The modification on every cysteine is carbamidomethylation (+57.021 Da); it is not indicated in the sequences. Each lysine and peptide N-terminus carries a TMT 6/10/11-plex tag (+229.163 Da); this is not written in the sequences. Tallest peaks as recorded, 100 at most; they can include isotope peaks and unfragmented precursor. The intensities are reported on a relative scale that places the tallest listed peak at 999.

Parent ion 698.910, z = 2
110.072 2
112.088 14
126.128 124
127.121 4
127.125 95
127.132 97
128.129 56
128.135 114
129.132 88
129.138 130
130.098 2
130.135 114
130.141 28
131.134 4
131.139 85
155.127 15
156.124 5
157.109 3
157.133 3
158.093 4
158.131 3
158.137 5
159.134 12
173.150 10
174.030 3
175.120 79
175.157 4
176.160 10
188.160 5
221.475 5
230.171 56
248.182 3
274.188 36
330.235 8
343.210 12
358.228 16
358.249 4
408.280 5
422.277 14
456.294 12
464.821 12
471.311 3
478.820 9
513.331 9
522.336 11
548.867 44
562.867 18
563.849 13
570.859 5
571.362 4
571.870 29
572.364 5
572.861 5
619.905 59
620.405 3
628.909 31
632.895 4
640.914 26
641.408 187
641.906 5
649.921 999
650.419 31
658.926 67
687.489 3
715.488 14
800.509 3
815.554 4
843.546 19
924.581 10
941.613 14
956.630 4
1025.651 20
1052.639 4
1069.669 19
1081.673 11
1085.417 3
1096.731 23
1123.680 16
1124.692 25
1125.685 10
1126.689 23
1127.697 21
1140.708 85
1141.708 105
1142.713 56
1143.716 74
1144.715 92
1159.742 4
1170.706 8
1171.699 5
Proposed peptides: {"QKQIS[Phospho]VR": "confident"}
PTMs: phosphorylation on S5 | Elemental formula: C52[13C]8H108N15[15N]2O18P | Intensity explained: 66% | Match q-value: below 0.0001 | Source protein: Glycogen phosphorylase, brain form (Pygb, Q8CI94) | Precursor neutral mass: 1395.805 Da | Stretches of unproven order: none
Explained peaks: y1+ 175.120; y2+ 274.188; b1+ 358.228; b2+ 715.488; b3+ 843.546; b4+ 956.630; b4++ 478.820; y1-H2O+ 157.109; y1-NH3+ 158.093; y3-H3PO4+ 343.210; y4-H3PO4+ 456.294; y6-H3PO4+ 941.613; y6-H3PO4++ 471.311; b5-H3PO4+ 1025.651; b5-H3PO4++ 513.331; b6-H3PO4++ 562.867; a1+ 330.235; a2+ 687.489; a3+ 815.554; precursor-H3PO4++ 649.921; immonium R-NH3 112.088; whole tag 230.171; reporter 126.128; reporter 127.121; reporter 127.125; reporter 127.132; reporter 128.129; reporter 128.135; reporter 129.132; reporter 129.138; reporter 130.135; reporter 130.141; reporter 131.134; reporter 131.139; precursor-H3PO4++ M+1 650.419

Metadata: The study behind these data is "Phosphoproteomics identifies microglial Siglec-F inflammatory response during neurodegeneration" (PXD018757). Species of origin: Mus musculus. The sample: method: TMT labelled, phosphopeptide enrichment, LC-MS/MS. Digestion enzyme: trypsin. Method used for fragmentation: HCD.